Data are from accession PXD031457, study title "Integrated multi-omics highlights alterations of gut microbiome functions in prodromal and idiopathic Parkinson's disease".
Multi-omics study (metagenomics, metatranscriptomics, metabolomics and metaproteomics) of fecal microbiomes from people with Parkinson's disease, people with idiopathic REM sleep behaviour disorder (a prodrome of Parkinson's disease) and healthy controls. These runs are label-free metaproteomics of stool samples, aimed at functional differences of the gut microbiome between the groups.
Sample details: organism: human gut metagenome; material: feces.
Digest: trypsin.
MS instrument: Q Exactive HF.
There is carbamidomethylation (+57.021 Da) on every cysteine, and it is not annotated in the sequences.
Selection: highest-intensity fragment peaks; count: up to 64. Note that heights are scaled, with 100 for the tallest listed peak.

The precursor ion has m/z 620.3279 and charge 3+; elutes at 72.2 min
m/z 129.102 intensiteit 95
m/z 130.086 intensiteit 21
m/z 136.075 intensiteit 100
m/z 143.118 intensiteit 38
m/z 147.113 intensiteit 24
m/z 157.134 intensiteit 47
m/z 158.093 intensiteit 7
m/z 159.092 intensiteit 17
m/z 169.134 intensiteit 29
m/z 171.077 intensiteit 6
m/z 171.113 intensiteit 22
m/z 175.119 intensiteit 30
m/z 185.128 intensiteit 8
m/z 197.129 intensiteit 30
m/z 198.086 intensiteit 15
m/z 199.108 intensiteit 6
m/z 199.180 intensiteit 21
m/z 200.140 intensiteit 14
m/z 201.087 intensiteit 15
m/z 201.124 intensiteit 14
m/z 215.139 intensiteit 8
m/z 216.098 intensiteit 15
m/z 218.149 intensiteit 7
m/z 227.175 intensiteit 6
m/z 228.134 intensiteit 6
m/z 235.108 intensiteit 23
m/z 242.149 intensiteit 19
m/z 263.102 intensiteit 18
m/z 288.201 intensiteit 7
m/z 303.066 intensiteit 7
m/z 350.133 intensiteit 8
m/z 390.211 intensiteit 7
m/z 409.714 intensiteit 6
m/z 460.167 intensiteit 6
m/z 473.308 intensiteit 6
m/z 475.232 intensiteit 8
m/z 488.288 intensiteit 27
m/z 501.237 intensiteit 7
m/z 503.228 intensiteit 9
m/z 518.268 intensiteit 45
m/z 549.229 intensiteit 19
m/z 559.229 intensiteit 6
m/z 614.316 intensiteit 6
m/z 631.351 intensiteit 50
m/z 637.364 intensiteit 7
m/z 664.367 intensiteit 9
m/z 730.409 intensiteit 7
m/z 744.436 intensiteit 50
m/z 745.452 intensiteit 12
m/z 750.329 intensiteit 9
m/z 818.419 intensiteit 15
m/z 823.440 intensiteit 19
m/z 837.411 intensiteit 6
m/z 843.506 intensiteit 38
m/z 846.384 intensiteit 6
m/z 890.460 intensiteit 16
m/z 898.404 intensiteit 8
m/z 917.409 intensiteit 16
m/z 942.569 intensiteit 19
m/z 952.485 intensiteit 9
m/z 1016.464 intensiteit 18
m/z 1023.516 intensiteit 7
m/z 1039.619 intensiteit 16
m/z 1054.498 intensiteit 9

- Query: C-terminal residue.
  It is arginine (R).

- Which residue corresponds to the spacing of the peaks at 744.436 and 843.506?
  Taking the difference yields 99.070, in agreement with valine (V), residue mass 99.068.

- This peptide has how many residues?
  Number of residues: 17.

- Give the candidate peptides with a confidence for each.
    AVAEMKDGDVVLLQNTR (prob. 99%)

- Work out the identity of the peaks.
  143.118: a2, 158.093: y1-NH3, 171.113: b2, 175.119: y1, 242.149: b3, 390.211: y3, 501.237: y4-NH3, 518.268: y4, 614.316: precursor-H2O^3, 631.351: y5, 744.436: y6, 843.506: y7, 917.409: b9, 942.569: y8, 1016.464: b10

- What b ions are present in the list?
  b2, b3, b9 and b10.

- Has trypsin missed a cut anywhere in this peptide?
  Missed sites: 1, after K6.

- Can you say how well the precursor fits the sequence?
  The theoretical m/z is 620.3279, which gives an error of 0.0 ppm.

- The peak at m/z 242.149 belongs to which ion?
  Identity of m/z 242.149: b3 - the first 3 residues (AVA), charge 1+.